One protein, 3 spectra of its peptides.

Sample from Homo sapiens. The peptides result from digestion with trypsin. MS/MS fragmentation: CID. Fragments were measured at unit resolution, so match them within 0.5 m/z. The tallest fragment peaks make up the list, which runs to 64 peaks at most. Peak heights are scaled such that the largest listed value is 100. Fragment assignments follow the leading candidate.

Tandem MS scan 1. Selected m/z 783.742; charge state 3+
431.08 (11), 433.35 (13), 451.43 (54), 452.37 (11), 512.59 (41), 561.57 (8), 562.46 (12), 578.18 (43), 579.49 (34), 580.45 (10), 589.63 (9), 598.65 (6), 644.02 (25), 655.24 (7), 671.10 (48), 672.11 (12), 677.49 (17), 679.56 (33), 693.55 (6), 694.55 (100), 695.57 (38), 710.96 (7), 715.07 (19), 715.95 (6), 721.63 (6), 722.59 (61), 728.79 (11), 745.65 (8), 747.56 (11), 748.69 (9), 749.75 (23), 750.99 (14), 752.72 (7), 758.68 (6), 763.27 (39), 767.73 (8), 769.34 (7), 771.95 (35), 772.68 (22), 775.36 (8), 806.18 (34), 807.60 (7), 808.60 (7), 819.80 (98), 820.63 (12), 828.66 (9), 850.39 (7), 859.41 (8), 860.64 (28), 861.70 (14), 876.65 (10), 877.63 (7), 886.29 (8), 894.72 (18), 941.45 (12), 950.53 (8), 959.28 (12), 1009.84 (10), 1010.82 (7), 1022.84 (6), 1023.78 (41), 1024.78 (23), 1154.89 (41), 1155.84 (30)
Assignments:
451.43	y1 +K[TMTpro]
579.49	y2 +Q
694.55	y3 +D
807.60	y4 +I
894.72	y5 +S
598.65	y7^2+ +WD
745.65	y9^2+ +YM
959.28	y13^2+
433.35	b1 +[TMTpro]-Q
747.56	b4 +QGE
860.64	b5 +L
431.08	b5^2+
1023.78	b6 +Y
578.18	b7^2+ +M
671.10	b8^2+ +W
728.79	b9^2+ +D
771.95	b10^2+ +S
828.66	b11^2+ +I
562.46	y2-NH3
677.49	y3-NH3
876.65	y5-H2O
589.63	y7-H2O^2+
763.27	b10-H2O^2+
819.80	b11-H2O^2+
561.57	b2 or y2-H2O
452.37	y1 M+1
580.45	y2 M+1
695.57	y3 M+1
861.70	b5 M+1
1024.78	b6 M+1
Best match: [TMTpro]-QQGELYMWDSIDQK[TMTpro]
Assignment confidence: very strong, 99%

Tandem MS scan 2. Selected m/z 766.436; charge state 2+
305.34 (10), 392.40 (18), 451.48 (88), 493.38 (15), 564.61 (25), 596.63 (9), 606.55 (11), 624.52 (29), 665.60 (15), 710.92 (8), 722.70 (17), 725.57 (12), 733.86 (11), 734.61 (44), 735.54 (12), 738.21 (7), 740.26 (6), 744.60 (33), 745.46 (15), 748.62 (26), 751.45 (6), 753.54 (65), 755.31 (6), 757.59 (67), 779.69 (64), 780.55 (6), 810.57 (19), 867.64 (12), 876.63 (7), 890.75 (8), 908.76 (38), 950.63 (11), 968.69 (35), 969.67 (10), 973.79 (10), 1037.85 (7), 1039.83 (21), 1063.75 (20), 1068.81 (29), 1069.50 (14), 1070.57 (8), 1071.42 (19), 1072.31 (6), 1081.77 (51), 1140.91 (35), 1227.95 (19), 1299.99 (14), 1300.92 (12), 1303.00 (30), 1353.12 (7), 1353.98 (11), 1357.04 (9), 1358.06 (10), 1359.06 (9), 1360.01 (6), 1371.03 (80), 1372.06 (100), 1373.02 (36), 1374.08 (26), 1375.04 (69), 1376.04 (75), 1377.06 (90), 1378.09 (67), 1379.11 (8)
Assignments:
451.48	y1 +K[TMTpro]
564.61	y2 +L
665.60	y3 +T
722.70	y4 +G
779.69	y5 +G
908.76	y6 +E
1039.83	y7 +M
1140.91	y8 +T
392.40	b1 +[TMTpro]-S
493.38	b2 +T
624.52	b3 +M
753.54	b4 +E
810.57	b5 +G
867.64	b6 +G
968.69	b7 +T
1081.77	b8 +L
890.75	y6-H2O
606.55	b3-H2O
950.63	b7-H2O
1063.75	b8-H2O
596.63	a3
725.57	a4
757.59	parent-H2O^2+
780.55	y5 M+1
969.67	b7 M+1
Best match: [TMTpro]-STMEGGTLK[TMTpro]
Assignment confidence: very strong, 99%

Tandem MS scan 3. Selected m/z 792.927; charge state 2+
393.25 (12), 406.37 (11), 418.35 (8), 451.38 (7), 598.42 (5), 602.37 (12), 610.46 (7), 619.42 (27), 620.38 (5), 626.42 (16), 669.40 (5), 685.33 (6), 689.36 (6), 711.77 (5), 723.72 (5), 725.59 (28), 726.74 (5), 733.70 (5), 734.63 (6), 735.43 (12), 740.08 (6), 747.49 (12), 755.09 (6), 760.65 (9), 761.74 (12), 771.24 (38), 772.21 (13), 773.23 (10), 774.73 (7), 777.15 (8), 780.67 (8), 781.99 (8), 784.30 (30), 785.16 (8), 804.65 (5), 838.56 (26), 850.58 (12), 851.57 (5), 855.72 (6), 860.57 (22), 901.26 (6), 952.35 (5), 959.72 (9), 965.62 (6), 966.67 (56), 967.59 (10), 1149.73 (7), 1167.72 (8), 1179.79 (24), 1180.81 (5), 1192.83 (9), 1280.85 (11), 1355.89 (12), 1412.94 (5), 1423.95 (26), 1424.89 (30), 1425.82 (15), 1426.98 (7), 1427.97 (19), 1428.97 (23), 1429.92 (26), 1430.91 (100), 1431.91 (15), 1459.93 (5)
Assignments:
393.25	y3 +SMR
619.42	y5 +PE
747.49	y6 +Q
860.57	y7 +L
959.72	y8 +V
1179.79	y10 +GY
406.37	b1 +[TMTpro]-T
626.42	b3 +GY
725.59	b4 +V
838.56	b5 +L
966.67	b6 +Q
1192.83	b8 +PE
602.37	y5-NH3
598.42	a3
784.30	parent-H2O^2+
620.38	y5 M+1
726.74	b4 M+1
967.59	b6 M+1
1180.81	y10 M+1
Best match: [TMTpro]-TGYVLQPESMR
Assignment confidence: very strong, 99%

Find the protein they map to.
1-phosphatidylinositol 4,5-bisphosphate phosphodiesterase gamma-2 (PLCG2, P16885).

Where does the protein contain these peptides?
QQGELYMWDSIDQK (477-490), STMEGGTLK (590-598), TGYVLQPESMR (1034-1044).

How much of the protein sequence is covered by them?
The coverage comes to 34 of 1265 residues, or 3%.